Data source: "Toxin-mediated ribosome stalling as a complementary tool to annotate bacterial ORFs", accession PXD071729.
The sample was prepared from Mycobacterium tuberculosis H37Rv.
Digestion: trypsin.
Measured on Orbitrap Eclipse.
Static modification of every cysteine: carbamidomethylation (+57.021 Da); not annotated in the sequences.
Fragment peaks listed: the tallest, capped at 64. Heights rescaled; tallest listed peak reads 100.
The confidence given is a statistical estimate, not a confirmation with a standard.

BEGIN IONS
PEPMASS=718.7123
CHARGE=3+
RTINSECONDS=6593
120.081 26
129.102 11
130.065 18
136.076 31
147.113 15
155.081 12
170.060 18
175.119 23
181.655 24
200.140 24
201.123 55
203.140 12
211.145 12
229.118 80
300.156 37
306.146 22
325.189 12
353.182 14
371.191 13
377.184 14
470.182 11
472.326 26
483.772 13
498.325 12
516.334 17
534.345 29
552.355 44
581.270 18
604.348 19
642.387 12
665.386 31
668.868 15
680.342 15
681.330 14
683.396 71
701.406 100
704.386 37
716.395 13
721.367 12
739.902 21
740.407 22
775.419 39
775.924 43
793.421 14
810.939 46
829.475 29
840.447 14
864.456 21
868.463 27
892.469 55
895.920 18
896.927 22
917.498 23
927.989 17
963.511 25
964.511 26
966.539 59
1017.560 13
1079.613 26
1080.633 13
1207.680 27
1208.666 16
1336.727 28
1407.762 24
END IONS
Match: VEAAYAAAAEGALHLEDILAR - 0.99
Error: +1.6 ppm
Explained intensity: 53%
Taxon: Mycobacterium tuberculosis
Measured neutral mass: 2153.115 Da
Order taken from the database: V1-E2, G11-A12, E16-D17, I18-A20
Assigned peaks:
* 136.076 = Y immonium
* 175.119 = y1
* 201.123 = a2
* 229.118 = b2
* 300.156 = b3
* 306.146 = internal AAY
* 353.182 = b4-H2O
* 371.191 = b4
* 377.184 = internal AAYA
* 472.326 = y4
* 483.772 = y8(2+)
* 604.348 = y11(2+)
* 668.868 = y12(2+)
* 704.386 = y13(2+)
* 716.395 = y6
* 739.902 = y14(2+)
* 740.407 = y14(2+) isotope
* 775.419 = y15(2+)
* 775.924 = y15(2+) isotope
* 810.939 = y16(2+)
* 829.475 = y7
* 892.469 = y17(2+)
* 927.989 = y18(2+)
* 963.511 = y19(2+)
* 966.539 = y8
* 1079.613 = y9
* 1207.680 = y11
* 1336.727 = y12
* 1407.762 = y13